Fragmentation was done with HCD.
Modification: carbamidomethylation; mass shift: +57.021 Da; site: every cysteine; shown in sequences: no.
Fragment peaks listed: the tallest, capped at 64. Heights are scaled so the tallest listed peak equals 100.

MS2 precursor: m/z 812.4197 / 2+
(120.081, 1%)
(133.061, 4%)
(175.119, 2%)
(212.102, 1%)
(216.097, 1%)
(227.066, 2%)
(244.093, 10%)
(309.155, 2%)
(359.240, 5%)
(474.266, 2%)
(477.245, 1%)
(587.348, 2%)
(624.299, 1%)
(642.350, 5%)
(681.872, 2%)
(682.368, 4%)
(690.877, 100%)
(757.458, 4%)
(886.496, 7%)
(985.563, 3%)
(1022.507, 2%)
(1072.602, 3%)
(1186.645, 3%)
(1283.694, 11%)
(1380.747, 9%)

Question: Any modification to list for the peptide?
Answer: Yes, modified as follows: deamidation on N12.

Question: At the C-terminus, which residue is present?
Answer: Arginine (R)

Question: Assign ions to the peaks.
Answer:
y1	175.119
PN internal	212.102
a2	216.097
b2-17	227.066
b2	244.093
PPN internal	309.155
y3	359.240
y4	474.266
y5	587.348
PPNSVE internal	624.299
y12(2+)	642.350
y13-18(2+)	681.872
y13-17(2+)	682.368
y13(2+)	690.877
y7	757.458
y8	886.496
y9	985.563
y10	1072.602
y11	1186.645
y12	1283.694
y13	1380.747

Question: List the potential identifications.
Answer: DQPPNSVEGLLN(deam)ALR [99%]

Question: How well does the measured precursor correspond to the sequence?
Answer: The theoretical value, m/z 812.4205, yields a relative error of -1.0 ppm.

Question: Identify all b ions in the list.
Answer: b2.

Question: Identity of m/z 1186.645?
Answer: m/z 1186.645 represents y11, namely the last 11 residues (NSVEGLLNALR), charge 1+.